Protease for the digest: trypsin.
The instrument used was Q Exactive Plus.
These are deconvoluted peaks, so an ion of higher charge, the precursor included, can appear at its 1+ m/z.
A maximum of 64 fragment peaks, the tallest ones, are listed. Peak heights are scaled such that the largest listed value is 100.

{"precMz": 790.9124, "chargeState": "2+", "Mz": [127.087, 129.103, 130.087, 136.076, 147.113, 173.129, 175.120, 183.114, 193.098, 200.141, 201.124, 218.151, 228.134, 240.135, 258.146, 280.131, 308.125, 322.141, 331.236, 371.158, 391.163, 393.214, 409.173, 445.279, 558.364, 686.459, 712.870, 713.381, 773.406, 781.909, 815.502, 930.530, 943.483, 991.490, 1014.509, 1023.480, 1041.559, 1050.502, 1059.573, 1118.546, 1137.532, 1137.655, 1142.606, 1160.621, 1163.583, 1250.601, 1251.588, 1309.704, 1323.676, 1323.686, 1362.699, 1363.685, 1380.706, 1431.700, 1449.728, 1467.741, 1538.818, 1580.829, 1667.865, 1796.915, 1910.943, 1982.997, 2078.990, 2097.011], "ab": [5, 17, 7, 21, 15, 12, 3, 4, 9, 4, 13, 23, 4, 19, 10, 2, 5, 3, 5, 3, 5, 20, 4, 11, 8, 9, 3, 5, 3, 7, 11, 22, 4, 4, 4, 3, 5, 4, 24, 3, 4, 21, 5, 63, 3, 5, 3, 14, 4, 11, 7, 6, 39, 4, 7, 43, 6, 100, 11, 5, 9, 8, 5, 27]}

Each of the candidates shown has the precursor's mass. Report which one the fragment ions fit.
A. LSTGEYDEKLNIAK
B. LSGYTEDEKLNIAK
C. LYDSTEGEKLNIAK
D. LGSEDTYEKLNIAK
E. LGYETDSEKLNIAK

B - LSGYTEDEKLNIAK. Tally of matched b and y ions: 14 for A, 17 for B, 11 for C, 13 for D and 11 for E.

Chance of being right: 0.99
Annotated peaks:
y1: 147.113
y2: 218.151
y3: 331.236
y4: 445.279
y5: 558.364
y6: 686.459
y7: 815.502
y8: 930.530
y9: 1059.573
y10: 1160.621
y11: 1323.676
y12: 1380.706
y13: 1467.741
b2: 201.124
b3: 258.146
b11: 1250.601
b12: 1363.685
y1-H2O: 129.103
y1-NH3: 130.087
y2-H2O: 200.141
y9-H2O: 1041.559
y10-H2O: 1142.606
y12-H2O: 1362.699
y13-H2O: 1449.728
b2-H2O: 183.114
b3-H2O: 240.135
b10-H2O: 1118.546
a2: 173.129
parent-H2O(2+): 781.909
parent: 1580.829
int. LN: 228.134
int. SGY: 308.125
int. GYT: 322.141
int. SGYT: 409.173
immonium Y: 136.076